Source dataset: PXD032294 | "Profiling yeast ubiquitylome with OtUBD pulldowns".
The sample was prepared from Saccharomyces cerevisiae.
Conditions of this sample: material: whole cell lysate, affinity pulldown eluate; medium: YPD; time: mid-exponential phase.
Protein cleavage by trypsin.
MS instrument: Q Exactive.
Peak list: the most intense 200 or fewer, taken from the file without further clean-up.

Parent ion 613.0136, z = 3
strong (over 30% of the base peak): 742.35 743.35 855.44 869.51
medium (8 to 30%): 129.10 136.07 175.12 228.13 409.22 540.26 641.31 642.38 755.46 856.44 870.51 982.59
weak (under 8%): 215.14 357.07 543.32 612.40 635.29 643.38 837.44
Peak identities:
* 175.12 = y_1
* 409.22 = y_3
* 540.26 = y_4
* 641.31 = y_5
* 742.35 = y_6
* 855.44 = y_7
* 543.32 = b_5
* 642.38 = b_6
* 755.46 = b_7
* 869.51 = b_8
* 982.59 = b_9
* 837.44 = y_7-H2O
* 215.14 = internal-LT
* 228.13 = internal-LN
* 643.38 = b_6 iso1
* 856.44 = y_7 iso1
* 870.51 = b_8 iso1
Assignment: TKAEIVLNILTTMFSR (secure)
Calculated monoisotopic mass: 1836.0179 Da; Error: +0.6 ppm; Share of listed intensity explained: 82%; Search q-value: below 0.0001; Protein: Phenylalanine--tRNA ligase beta subunit (FRS1, P15624); Residues: 250-265; Protein's organism: Saccharomyces cerevisiae